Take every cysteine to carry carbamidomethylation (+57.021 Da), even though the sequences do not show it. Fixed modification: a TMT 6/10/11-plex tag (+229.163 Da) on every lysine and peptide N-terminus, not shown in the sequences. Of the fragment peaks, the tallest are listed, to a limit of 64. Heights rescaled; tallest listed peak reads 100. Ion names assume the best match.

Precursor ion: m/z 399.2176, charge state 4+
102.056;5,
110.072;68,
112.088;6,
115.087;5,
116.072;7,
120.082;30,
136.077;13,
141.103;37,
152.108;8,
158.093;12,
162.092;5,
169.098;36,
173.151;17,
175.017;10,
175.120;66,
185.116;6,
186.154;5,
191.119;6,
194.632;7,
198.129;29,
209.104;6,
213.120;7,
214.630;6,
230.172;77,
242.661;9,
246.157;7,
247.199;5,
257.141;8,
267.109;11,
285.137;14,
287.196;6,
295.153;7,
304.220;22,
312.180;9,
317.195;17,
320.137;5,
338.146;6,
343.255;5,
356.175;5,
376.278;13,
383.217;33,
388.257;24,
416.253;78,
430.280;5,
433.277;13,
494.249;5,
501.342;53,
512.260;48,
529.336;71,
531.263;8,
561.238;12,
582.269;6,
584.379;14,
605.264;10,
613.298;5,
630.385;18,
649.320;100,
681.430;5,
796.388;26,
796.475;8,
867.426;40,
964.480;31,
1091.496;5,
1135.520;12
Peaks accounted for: {"y1 +R": 175.120, "y2 +H": 312.180, "y3 +A": 383.217, "y4 +E": 512.260, "y5 +H": 649.320, "y6 +F": 796.388, "y7 +A": 867.426, "y8 +P": 964.480, "b1 +W": 416.253, "b2 +L": 529.336, "b3 +T": 630.385, "y1-NH3": 158.093, "y2-NH3": 295.153, "y4-H2O": 494.249, "a1": 388.257, "a2": 501.342, "internal PA-CO": 141.103, "internal PA": 169.098, "internal AH": 209.104, "internal FH-CO": 257.141, "internal HE": 267.109, "internal FH": 285.137, "internal HEA-H2O": 320.137, "internal HEA": 338.146, "internal AFH": 356.175, "internal PAFHE": 582.269, "Imm-E": 102.056, "Imm-H": 110.072, "Imm-R-NH3": 112.088, "Imm-F": 120.082, "intact tag": 230.172}
Putative peptide: WLTPAFHEAHR (99%)
Modified residues: only the fixed ones
Mass error: -0.1 ppm
Share of listed intensity explained: 75%
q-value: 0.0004
From protein: Alpha/beta fold hydrolase (H16_A0147, Q0KFC2)
Protein positions: 163-173
Protein's organism: Cupriavidus necator
Residues whose order the peaks leave open: none

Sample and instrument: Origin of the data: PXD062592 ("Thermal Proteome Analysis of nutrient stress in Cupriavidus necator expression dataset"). Sample: Cupriavidus necator H16. Conditions of this sample: strain: H16; material: cells. For digestion, trypsin was used. Analysis was carried out on Q Exactive. Charge deconvolution was applied to those fragments whose charge was readable.